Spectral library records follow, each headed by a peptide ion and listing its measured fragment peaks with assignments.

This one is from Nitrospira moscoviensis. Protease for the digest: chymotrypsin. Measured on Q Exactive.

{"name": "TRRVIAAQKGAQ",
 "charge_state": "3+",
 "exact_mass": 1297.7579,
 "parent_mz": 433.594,
 "Mz": [98.985, 101.072, 102.056, 110.072, 112.088, 115.087, 120.081, 129.066, 129.103, 130.050, 130.087, 136.076, 141.102, 147.077, 147.113, 156.077, 167.118, 195.113, 201.087, 202.108, 207.633, 212.139, 218.114, 218.150, 229.153, 234.656, 239.151, 240.134, 253.095, 269.676, 291.198, 355.224, 355.554, 361.227, 368.123, 369.226, 371.243, 375.572, 384.745, 384.904, 393.260, 426.735, 427.244, 448.776, 457.289, 475.246, 484.251, 496.301, 499.341, 512.824, 519.768, 526.796, 532.333, 532.828, 540.781, 541.342, 554.351, 561.286, 562.856, 568.343, 576.855, 602.327, 609.393, 879.511],
 "rel": [7, 23, 5, 30, 5, 5, 4, 8, 100, 47, 36, 5, 6, 53, 25, 9, 4, 13, 5, 4, 5, 5, 8, 8, 5, 7, 4, 7, 4, 4, 4, 18, 7, 7, 4, 7, 6, 8, 6, 6, 4, 7, 4, 20, 27, 7, 17, 7, 6, 14, 4, 7, 12, 10, 6, 13, 5, 4, 14, 4, 7, 4, 4, 4],
 "label": ["", "imm(Q)", "", "", "imm(R-NH3)", "", "", "y1-H2O", "", "y1-NH3", "", "", "", "y1", "", "", "", "", "y2-NH3", "", "b3(2+)", "", "y2", "", "", "", "", "", "", "", "", "", "", "", "", "", "", "", "b7(2+)", "", "", "", "", "b8(2+)", "", "", "", "b4-NH3", "", "b9(2+)", "", "", "b10-H2O(2+)", "", "", "", "", "", "", "b11-NH3(2+)", "b11(2+)", "y6", "", "b8-NH3"]}
Est. probability: 99%

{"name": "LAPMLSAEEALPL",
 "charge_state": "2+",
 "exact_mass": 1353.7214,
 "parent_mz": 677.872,
 "Mz": [102.056, 104.053, 110.072, 115.087, 120.081, 129.103, 130.050, 132.102, 136.076, 153.102, 157.134, 166.087, 169.097, 183.150, 185.129, 201.087, 201.106, 201.124, 211.145, 229.101, 229.155, 246.127, 282.182, 300.158, 312.120, 330.130, 342.185, 369.160, 411.209, 413.223, 429.217, 470.189, 472.255, 482.243, 488.201, 500.254, 526.311, 583.274, 601.289, 629.296, 691.904, 758.339, 811.356, 813.409, 829.377, 942.463],
 "rel": [3, 1, 1, 1, 5, 9, 1, 2, 2, 1, 2, 1, 1, 4, 2, 2, 3, 2, 2, 7, 100, 2, 1, 4, 1, 2, 6, 1, 2, 2, 2, 2, 1, 2, 2, 2, 1, 2, 2, 3, 3, 3, 1, 1, 5, 2],
 "label": ["imm(E)", "imm(M)", "", "", "", "", "", "y1", "", "", "a2", "", "internal AP", "", "b2", "internal AE", "internal PM-CO", "internal LS", "y2-H2O", "internal PM", "y2", "", "b3", "", "internal AEE-H2O", "internal AEE", "internal PML", "", "", "b4", "internal PMLS", "", "", "", "", "internal PMLSA", "b5", "", "", "internal PMLSAE", "", "", "", "", "", "b9"]}
Est. probability: 99%

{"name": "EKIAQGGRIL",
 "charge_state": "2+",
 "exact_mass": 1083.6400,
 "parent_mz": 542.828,
 "Mz": [84.045, 84.082, 86.097, 87.056, 101.072, 102.056, 110.072, 112.087, 115.087, 120.081, 129.066, 129.103, 132.102, 136.076, 139.087, 143.118, 155.118, 157.134, 166.087, 171.113, 185.128, 186.123, 195.113, 197.165, 200.103, 200.141, 222.124, 240.135, 247.111, 251.149, 252.172, 254.125, 258.145, 270.181, 271.152, 311.172, 313.191, 325.224, 329.183, 335.208, 341.221, 351.167, 353.219, 365.158, 371.229, 396.263, 424.257, 442.265, 458.309, 470.249, 478.305, 514.334, 515.331, 525.280, 533.821, 583.332, 601.340, 625.378, 626.366, 643.390, 679.388, 714.427, 810.486, 827.512],
 "rel": [5, 26, 33, 2, 3, 4, 17, 2, 2, 3, 3, 100, 2, 4, 3, 5, 2, 3, 2, 2, 3, 2, 3, 3, 3, 2, 12, 62, 4, 2, 2, 3, 11, 7, 2, 5, 2, 3, 3, 7, 2, 2, 10, 2, 19, 2, 3, 3, 3, 3, 2, 4, 26, 3, 2, 3, 3, 2, 5, 19, 3, 57, 2, 32],
 "label": ["imm(E-H2O)", "imm(K-NH3)", "imm(L/I)", "", "imm(Q)", "a1", "", "imm(R-NH3)", "", "", "", "", "y1", "", "", "", "", "internal IA-CO", "", "", "internal IA", "", "", "", "internal AQ", "", "", "b2-H2O", "", "", "", "", "b2", "", "internal GGR", "", "", "", "", "", "", "", "b3-H2O", "", "b3", "", "b4-H2O", "b4", "y4", "", "y9(2+)", "", "y5", "", "p-H2O(2+)", "", "", "", "y6-NH3", "y6", "", "y7", "y8-NH3", "y8"]}
Est. probability: 99%